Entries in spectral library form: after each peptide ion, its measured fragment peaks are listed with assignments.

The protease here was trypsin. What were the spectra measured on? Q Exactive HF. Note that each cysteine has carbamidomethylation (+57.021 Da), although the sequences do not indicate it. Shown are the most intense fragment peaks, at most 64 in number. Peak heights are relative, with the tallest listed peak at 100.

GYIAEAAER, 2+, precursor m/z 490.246
Masse 147.112 Int. 12
Masse 157.133 Int. 5 int. IA-28
Masse 173.128 Int. 20
Masse 175.119 Int. 28 y1
Masse 185.128 Int. 5 int. IA
Masse 185.164 Int. 9
Masse 193.097 Int. 46 a2
Masse 201.123 Int. 2
Masse 221.092 Int. 28 b2
Masse 239.113 Int. 10
Masse 272.171 Int. 8
Masse 296.106 Int. 5
Masse 334.175 Int. 8 b3
Masse 367.197 Int. 5
Masse 375.199 Int. 2 y3
Masse 446.234 Int. 27 y4
Masse 519.288 Int. 2
Masse 575.277 Int. 37 y5
Masse 590.323 Int. 2
Masse 646.314 Int. 100 y6
Masse 657.368 Int. 7
Masse 691.373 Int. 4
Masse 730.398 Int. 2
Masse 759.396 Int. 36 y7
Masse 777.406 Int. 6
Confidence: very strong, 99%

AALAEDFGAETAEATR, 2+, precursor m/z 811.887
Masse 175.118 Int. 28 y1
Masse 185.127 Int. 9 int. AL
Masse 256.164 Int. 54 b3
Masse 327.200 Int. 17 b4
Masse 347.203 Int. 4 y3
Masse 454.228 Int. 12
Masse 648.329 Int. 18 y6
Masse 777.373 Int. 28 y7
Masse 848.403 Int. 18 y8
Masse 905.427 Int. 100 y9
Masse 1052.498 Int. 52 y10
Masse 1167.525 Int. 57 y11
Masse 1296.561 Int. 42 y12
Masse 1367.597 Int. 32 y13
Confidence: very strong, 99%

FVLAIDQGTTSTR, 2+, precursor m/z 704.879
Masse 147.112 Int. 4
Masse 157.133 Int. 9 int. LA-28
Masse 175.118 Int. 29 y1
Masse 185.128 Int. 17 int. LA
Masse 185.164 Int. 4 int. VL-28
Masse 199.179 Int. 8
Masse 201.122 Int. 17 int. ID-28
Masse 213.159 Int. 4 int. VL
Masse 215.138 Int. 9
Masse 219.148 Int. 89 a2
Masse 229.117 Int. 9 int. ID
Masse 230.112 Int. 33
Masse 243.134 Int. 4
Masse 247.143 Int. 88 b2
Masse 360.227 Int. 39 b3
Masse 431.263 Int. 27 b4
Masse 622.312 Int. 32 y6
Masse 750.371 Int. 53 y7
Masse 865.397 Int. 100 y8
Masse 978.479 Int. 71 y9
Masse 1049.519 Int. 64 y10
Masse 1162.605 Int. 48 y11
Confidence: very strong, 99%

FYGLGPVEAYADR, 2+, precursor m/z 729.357
Masse 147.112 Int. 16
Masse 157.133 Int. 20
Masse 171.112 Int. 13 int. GL
Masse 175.118 Int. 71 y1
Masse 185.128 Int. 20
Masse 185.164 Int. 37
Masse 186.086 Int. 20
Masse 197.127 Int. 13 int. PV
Masse 199.179 Int. 12
Masse 201.122 Int. 25 int. VE-28
Masse 213.158 Int. 35
Masse 215.138 Int. 14
Masse 227.101 Int. 6
Masse 229.118 Int. 23 int. VE
Masse 249.158 Int. 22
Masse 257.123 Int. 27
Masse 283.143 Int. 78 a2
Masse 290.145 Int. 12 y2
Masse 311.137 Int. 35 b2
Masse 328.160 Int. 19
Masse 368.159 Int. 77 b3
Masse 595.283 Int. 7 y5
Masse 724.317 Int. 6 y6
Masse 920.445 Int. 55 y8
Masse 975.508 Int. 11
Masse 977.465 Int. 100 y9
Masse 1017.554 Int. 36
Masse 1130.645 Int. 6
Masse 1131.636 Int. 12
Masse 1147.568 Int. 48 y11
Confidence: very strong, 99%